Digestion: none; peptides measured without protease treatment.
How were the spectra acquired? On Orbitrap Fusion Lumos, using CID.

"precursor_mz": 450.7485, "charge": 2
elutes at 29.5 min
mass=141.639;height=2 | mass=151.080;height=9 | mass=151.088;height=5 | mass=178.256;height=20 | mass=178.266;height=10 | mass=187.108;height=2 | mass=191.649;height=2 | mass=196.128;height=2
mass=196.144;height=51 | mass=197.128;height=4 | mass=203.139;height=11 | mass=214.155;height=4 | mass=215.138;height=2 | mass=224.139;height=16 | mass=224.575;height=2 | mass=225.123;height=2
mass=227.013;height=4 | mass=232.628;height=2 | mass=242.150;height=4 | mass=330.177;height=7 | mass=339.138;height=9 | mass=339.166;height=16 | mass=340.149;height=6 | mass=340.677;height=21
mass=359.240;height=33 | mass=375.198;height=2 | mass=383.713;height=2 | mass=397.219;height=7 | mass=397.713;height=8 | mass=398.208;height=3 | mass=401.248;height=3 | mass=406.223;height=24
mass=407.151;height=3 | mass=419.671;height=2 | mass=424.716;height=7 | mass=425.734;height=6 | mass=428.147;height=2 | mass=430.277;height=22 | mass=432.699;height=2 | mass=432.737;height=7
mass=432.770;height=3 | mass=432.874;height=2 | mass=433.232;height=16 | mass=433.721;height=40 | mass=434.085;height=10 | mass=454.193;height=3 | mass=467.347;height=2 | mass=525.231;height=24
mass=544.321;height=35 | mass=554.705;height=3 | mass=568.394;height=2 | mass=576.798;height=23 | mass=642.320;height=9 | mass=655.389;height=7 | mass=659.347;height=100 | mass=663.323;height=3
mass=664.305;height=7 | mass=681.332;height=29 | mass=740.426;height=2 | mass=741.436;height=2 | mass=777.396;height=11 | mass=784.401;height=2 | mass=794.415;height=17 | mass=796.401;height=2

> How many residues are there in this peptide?
Residue count: 8.

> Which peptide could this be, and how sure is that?
QIDNARLA, probability 99%

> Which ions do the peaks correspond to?
y2 203.139; a2 214.155; b2-H2O 224.139; b2-NH3 225.123; b2 242.150; y6(2+) 330.177; b3-H2O 339.166; b3-NH3 340.149; b6-H2O(2+) 340.677; y3 359.240; b7-H2O(2+) 397.219; b7-NH3(2+) 397.713; b7(2+) 406.223; y4 430.277; b4-NH3 454.193; b5-NH3 525.231; y5 544.321; y6-NH3 642.320; y6 659.347; b6-NH3 681.332; b7-NH3 794.415

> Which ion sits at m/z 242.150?
The annotation at m/z 242.150 is b2, which stands for the first 2 residues (QI), charge 1+.